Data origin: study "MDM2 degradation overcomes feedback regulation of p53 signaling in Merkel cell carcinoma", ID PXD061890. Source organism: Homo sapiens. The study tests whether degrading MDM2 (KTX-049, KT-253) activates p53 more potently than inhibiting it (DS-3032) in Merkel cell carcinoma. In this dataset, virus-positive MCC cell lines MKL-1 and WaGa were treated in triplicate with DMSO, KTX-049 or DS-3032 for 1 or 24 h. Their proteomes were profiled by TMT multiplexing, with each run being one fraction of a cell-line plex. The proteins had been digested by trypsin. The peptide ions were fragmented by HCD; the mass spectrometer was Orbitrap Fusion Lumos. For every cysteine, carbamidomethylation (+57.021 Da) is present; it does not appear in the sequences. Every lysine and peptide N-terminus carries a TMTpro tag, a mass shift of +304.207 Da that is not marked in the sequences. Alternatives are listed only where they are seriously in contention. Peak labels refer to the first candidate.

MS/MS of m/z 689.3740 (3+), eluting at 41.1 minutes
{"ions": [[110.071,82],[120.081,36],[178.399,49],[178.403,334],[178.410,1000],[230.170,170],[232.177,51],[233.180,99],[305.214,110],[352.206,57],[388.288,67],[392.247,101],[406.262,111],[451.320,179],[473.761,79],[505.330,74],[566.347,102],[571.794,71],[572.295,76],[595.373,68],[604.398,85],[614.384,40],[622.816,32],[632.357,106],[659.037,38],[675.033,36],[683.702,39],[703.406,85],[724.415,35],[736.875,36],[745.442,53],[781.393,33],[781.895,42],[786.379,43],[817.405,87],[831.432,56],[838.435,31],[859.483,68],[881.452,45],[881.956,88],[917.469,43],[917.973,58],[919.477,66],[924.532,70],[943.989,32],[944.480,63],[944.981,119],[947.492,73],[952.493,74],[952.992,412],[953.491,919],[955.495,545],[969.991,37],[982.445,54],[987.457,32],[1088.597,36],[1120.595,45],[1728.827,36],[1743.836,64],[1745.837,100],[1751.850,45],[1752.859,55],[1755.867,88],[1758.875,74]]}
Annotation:
451.320 y1
595.373 y3
724.415 y4
924.532 y6
781.393 y11^2+
392.247 b1
505.330 b2
604.398 b3
683.702 precursor-NH3^3+
305.214 whole tag
781.895 y11^2+ isotope
Ranking:
1) SIVCQIDTVEGSK + a sodium ion in place of a proton (+21.982 Da) (site open): 0.40
Precursor neutral mass: 2065.100 Da